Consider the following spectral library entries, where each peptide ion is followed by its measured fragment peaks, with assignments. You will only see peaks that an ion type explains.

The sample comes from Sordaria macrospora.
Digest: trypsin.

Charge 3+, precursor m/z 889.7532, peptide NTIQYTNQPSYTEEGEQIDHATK
[188.1032,15] <a2>; [198.0878,20] <b2-H2O>; [216.0980,35] <b2>; [242.1500,9] <int(IQ)>; [243.1082,6] <int(NQ)>; [311.1714,19] <b3-H2O>;
[319.1974,6] <y3>; [329.1820,13] <b3>; [344.1568,5] <int(TNQ)>; [456.2570,11] <y4>; [457.2455,7] <b4>; [507.2208,9] <int(QYTN)>;
[571.2855,19] <y5>; [703.3385,16] <b6-H2O>; [812.4346,4] <y7>; [818.3665,10] <b7-NH3>; [843.8757,4] <y15-H2O²⁺>; [998.4923,25] <y9>;
[1097.4908,6] <y19-NH3²⁺>; [1127.5349,18] <y10>; [1256.5801,8] <y11>; [1357.6223,26] <y12>; [1607.7249,6] <y14>; [1686.7645,8] <y15-H2O>;
[1704.7726,100] <y15>; [1815.7916,23] <y16-NH3>; [2047.9316,15] <y18>; [2210.9824,28] <y19>
Posterior probability: 0.90

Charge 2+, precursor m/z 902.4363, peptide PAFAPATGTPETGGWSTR
[141.1017,12] <a2>; [169.0969,35] <b2>; [175.1199,1] <y1>; [191.1184,1] <int(AF-CO)>; [219.1122,2] <int(AF)>; [240.1334,5] <int(APA)>;
[252.1350,1] <int(PAT-H2O)>; [270.1439,3] <int(PAT)>; [316.1650,53] <b3>; [327.1672,1] <int(PATG)>; [359.2073,17] <a4>; [363.1981,2] <y3>;
[387.2015,27] <b4>; [428.2144,4] <int(PATGT)>; [484.2542,3] <b5>; [527.2959,1] <a6>; [555.2944,2] <b6>; [638.3295,2] <b7-H2O>;
[656.3372,2] <b7>; [663.3187,3] <y6>; [700.8301,4] <y14-NH3²⁺>; [709.3415,2] <y14²⁺>; [764.3717,6] <y7>; [796.3992,2] <b9-H2O>;
[814.4104,2] <b9>; [990.4622,40] <y9>; [1091.5059,6] <y10>; [1148.5312,19] <y11>; [1249.5736,15] <y12>; [1320.6136,6] <y13>;
[1399.6733,2] <y14-H2O>; [1400.6537,9] <y14-NH3>; [1417.6632,66] <y14>; [1418.6663,100] <y14+i>; [1488.7001,7] <y15>; [1489.7031,10] <y15+i>
Posterior probability: 0.99

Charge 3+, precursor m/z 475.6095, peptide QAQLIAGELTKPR
[101.0712,15] <a1>; [102.0553,6] <immonium E>; [129.0659,7] <int(AG)>; [157.1336,4] <int(IA-CO)>; [172.1083,8] <a2>; [175.1190,5] <y1>;
[182.0925,7] <b2-H2O>; [183.0765,10] <b2-NH3>; [185.1287,4] <int(IA)>; [187.0716,5] <int(GE)>; [187.1442,6] <int(LT-CO)>; [197.1287,6] <int(LT-H2O)>;
[199.1807,11] <int(LI-CO)>; [200.1034,12] <b2>; [214.1551,4] <int(QL-CO)>; [215.1395,2] <int(LT)>; [227.1753,5] <int(LI)>; [230.1504,3] <int(TK)>;
[242.1502,5] <int(QL)>; [251.1620,3] <y4²⁺>; [255.1443,2] <y2-NH3>; [258.1091,9] <int(AGE)>; [272.1719,16] <y2>; [310.1509,9] <b3-H2O>;
[311.1352,40] <b3-NH3>; [313.1870,3] <int(AQL)>; [328.1624,3] <b3>; [355.2365,2] <int(QLI)>; [371.1930,3] <int(IAGE)>; [391.7310,2] <y7-H2O²⁺>;
[400.2670,12] <y3>; [400.7364,18] <y7²⁺>; [423.2355,18] <b4-H2O>; [424.2201,6] <b4-NH3>; [441.2433,2] <b4>; [469.6095,9] <precursor-H2O³⁺>;
[501.3151,44] <y4>; [536.3210,11] <b5-H2O>; [549.3392,4] <y10²⁺>; [604.8552,2] <y11-NH3²⁺>; [607.3575,4] <b6-H2O>; [614.3994,39] <y5>;
[664.3780,6] <b7-H2O>; [725.4291,6] <y6-H2O>; [743.4420,11] <y6>; [793.4215,12] <b8-H2O>; [800.4614,38] <y7>; [853.4824,7] <y8-H2O>;
[871.5009,100] <y8>; [984.5847,31] <y9>
Posterior probability: 0.90

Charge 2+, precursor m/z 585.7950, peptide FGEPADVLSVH
[84.0446,13] <immonium E-H2O>; [86.0966,50] <immonium L/I>; [102.0553,33] <immonium E>; [110.0717,26] <immonium H>; [120.0809,100] <immonium F>; [141.1022,13] <int(PA-CO)>;
[156.0765,54] <y1>; [169.0970,12] <int(PA)>; [177.1021,19] <a2>; [187.0712,14] <int(GE)>; [205.0968,76] <b2>; [209.0915,3] <int(EP-H2O)>;
[227.1021,3] <int(EP)>; [255.1450,13] <y2>; [284.1242,23] <int(GEP)>; [306.1445,8] <a3>; [334.1391,22] <b3>; [342.1774,27] <y3>;
[383.1930,21] <int(PADV)>; [419.2267,44] <y8²⁺>; [455.2615,23] <y4>; [554.3335,15] <y5>; [669.3590,23] <y6>; [740.3952,20] <y7>;
[837.4459,55] <y8>; [1023.5023,7] <y10>
Posterior probability: 0.99

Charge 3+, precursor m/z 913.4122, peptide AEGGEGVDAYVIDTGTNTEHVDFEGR
[201.0869,22] <b2>; [232.1402,22] <y2>; [235.1436,6] <int(YV-CO)>; [244.0924,19] <int(EGG)>; [258.1084,11] <b3>; [263.1386,5] <int(YV)>;
[272.1237,5] <int(GVD)>; [301.1151,9] <int(GGEG)>; [315.1287,6] <b4>; [334.1753,5] <int(AYV)>; [343.1617,5] <int(GEGV)>; [350.1348,26] <int(DAY)>;
[361.1833,7] <y3>; [426.1595,6] <b5-H2O>; [444.1713,6] <b5>; [449.2023,21] <int(VDAY)>; [483.1842,6] <b6-H2O>; [508.2510,32] <y4>;
[572.2655,10] <a7>; [582.2511,10] <b7-H2O>; [600.2582,6] <b7>; [623.2745,35] <y5>; [722.3458,17] <y6>; [837.3716,7] <y15-NH3²⁺>;
[859.4050,39] <y7>; [886.9084,8] <y16-NH3²⁺>; [949.3835,5] <b10>; [968.4359,4] <y17-NH3²⁺>; [988.4457,14] <y8>; [1061.4811,8] <y19-NH3²⁺>;
[1089.4995,15] <y9>; [1203.5344,21] <y10>; [1304.5887,13] <y11>; [1361.6052,52] <y12>; [1462.6592,74] <y13>; [1517.6565,5] <b16-H2O>;
[1559.6831,7] <y14-H2O>; [1577.6782,87] <y14>; [1673.7266,7] <y15-NH3>; [1690.7545,100] <y15>; [1789.8318,46] <y16>; [1952.8943,51] <y17>;
[2023.9303,29] <y18>; [2538.1167,18] <y24>
Posterior probability: 0.99